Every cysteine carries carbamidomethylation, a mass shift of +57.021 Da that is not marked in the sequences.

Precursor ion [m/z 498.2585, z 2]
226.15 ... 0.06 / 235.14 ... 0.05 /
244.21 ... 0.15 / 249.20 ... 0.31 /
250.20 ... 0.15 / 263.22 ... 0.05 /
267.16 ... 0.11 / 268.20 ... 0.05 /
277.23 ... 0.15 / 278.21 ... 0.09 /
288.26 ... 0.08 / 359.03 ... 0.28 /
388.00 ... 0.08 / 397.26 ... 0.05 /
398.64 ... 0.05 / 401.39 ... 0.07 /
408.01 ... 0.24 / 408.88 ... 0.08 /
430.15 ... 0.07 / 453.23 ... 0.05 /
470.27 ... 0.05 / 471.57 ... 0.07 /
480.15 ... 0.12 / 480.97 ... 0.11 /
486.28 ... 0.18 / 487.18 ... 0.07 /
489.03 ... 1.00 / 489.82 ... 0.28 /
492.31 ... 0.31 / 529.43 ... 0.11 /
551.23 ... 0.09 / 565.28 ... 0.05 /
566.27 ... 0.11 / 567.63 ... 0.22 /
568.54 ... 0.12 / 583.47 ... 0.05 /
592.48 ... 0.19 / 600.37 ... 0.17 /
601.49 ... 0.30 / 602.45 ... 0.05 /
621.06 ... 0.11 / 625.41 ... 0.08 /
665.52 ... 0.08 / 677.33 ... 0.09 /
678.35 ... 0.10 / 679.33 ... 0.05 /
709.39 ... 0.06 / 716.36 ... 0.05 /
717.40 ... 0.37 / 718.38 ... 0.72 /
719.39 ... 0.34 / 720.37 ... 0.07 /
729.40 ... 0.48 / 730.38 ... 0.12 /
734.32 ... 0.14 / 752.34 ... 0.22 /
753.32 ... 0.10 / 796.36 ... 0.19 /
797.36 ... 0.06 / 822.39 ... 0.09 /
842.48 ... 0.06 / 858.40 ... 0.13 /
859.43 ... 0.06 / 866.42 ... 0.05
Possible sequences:
- HEWIWPK - high, 98%
Theoretical neutral mass: 994.5025 Da
Error: -0.0 ppm
Intensity explained: 32%
Backbone bonds with an ion: 5 of 6
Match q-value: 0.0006
Order not shown by the fragments: P6-K7
Ions assigned:
mz,ion
226.15,y2-H2O
244.21,y2
249.20,b2-H2O
267.16,b2
430.15,y3
453.23,b3
489.03,parent-H2O++
566.27,b4
729.40,y5
730.38,y5 isotope
734.32,b5-H2O
752.34,b5
753.32,b5 isotope
858.40,y6
859.43,y6 isotope

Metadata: Species of origin: Magallana gigas. Recorded for this sample: material: gill mitochondria; extract: phosphoprotein-enriched mitochondrial proteins. Enzyme: trypsin. Low-resolution MS/MS; allow 0.5 m/z on fragment masses.